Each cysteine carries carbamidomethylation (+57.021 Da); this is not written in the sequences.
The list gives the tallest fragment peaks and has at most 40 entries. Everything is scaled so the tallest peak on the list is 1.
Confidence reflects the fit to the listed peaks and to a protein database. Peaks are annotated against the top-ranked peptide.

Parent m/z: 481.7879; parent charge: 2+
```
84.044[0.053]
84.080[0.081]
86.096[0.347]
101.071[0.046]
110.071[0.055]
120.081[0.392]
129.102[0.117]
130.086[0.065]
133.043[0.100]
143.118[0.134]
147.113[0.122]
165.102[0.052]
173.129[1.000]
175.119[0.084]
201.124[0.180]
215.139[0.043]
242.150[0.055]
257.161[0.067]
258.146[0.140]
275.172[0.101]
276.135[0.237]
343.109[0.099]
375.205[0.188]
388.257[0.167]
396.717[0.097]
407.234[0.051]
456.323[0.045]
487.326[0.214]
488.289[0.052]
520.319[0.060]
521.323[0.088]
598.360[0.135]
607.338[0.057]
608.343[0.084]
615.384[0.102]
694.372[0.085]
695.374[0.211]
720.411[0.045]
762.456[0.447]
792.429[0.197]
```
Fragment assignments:
y1 147.113
y2 275.172
y3 388.257
y4 487.326
y5 615.384
y6 762.456
b2 201.124
y1-H2O 129.102
y1-NH3 130.086
y2-H2O 257.161
y2-NH3 258.146
y5-NH3 598.360
a2 173.129
internal-LQ 242.150
internal-FQ 276.135
internal-FQV 375.205
internal-LFQV 488.289
Q-NH3 immonium 84.044
K-NH3 immonium 84.080
L/I immonium 86.096
Q immonium 101.071
F immonium 120.081
First choice: SLFQVLQK (confidence 0.99)
Modified residues: none
Calculated monoisotopic mass: 961.5597 Da
Intensity explained: 73%
Backbone bonds with an ion: 6 of 7
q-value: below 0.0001
Precursor neutral mass: 961.561 Da
Order not fixed by the main ion series: S1-L2

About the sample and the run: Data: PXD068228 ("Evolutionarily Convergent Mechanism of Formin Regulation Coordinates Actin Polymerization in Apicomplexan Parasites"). The sample was prepared from Toxoplasma gondii ME49. Conditions of this sample: strain: ME49; extract: in-gel tryptic digest. The digest was prepared with trypsin. The spectra were recorded on Orbitrap Eclipse.